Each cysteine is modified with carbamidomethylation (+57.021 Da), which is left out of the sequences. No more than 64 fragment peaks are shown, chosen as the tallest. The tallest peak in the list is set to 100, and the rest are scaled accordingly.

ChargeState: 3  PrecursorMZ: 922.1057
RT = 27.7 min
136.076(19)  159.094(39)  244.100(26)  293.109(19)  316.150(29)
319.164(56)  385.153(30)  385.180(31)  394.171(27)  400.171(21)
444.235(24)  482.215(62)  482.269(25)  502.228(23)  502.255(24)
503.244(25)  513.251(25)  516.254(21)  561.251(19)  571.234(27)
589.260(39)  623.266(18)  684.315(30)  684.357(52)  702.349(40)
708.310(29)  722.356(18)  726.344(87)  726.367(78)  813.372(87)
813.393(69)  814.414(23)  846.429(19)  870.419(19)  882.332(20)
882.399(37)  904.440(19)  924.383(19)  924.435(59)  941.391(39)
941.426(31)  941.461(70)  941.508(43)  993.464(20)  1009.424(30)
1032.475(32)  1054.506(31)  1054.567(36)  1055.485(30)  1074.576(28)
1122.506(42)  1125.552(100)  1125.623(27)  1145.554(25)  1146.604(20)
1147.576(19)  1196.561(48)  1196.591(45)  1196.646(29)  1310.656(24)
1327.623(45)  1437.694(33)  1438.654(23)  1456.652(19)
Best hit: SDIWSLGCLLYEMAALQSPFYGDK
Match confidence: 0.99
Also possible: none in contention
Formula: C126H186N28O38S2
Matched intensity: 39%
Precursor neutral mass: 2763.295 Da
Stretches of unproven order: S1-I3, G7-L9, P19-F20, G22-K24
Peak labels:
* 1125.552 = y10
* 813.372 = y7
* 726.344 = y6
* 482.215 = y4
* 319.164 = y3
* 1196.591 = y11
* 1327.623 = y12
* 702.349 = b6
* 159.094 = imm(W)
* 589.260 = b5
* 1437.694 = b12
* 1032.475 = b9
* 941.426 = y8
* 1054.506 = y9
* 316.150 = b3
* 1145.554 = b10
* 502.228 = b4
* 1438.654 = y13-H2O
* 136.076 = imm(Y)
* 1456.652 = y13

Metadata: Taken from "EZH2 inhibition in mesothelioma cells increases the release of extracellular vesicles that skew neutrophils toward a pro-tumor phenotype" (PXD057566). The sample under study is from Homo sapiens. Spheroid lysates or extracellular vesicles; trypsin in-solution digestion, C18 SPE desalting. Lysates: micro-LC Halo C18, TripleTOF 5600+, positive mode, DDA/SWATH-DIA. Vesicles: nanoLC C18, Orbitrap Exploris 480 with FAIMS, DIA, DIA-NN. Conditions of this sample: strain: MSTO-211H; health: malignant pleural mesothelioma; material: spheroid cell lysate; treatment: untreated control; time: 72 h; setting: multicellular spheroids; method: micro-LC C18, TripleTOF 5600+, positive mode. Digestion: trypsin.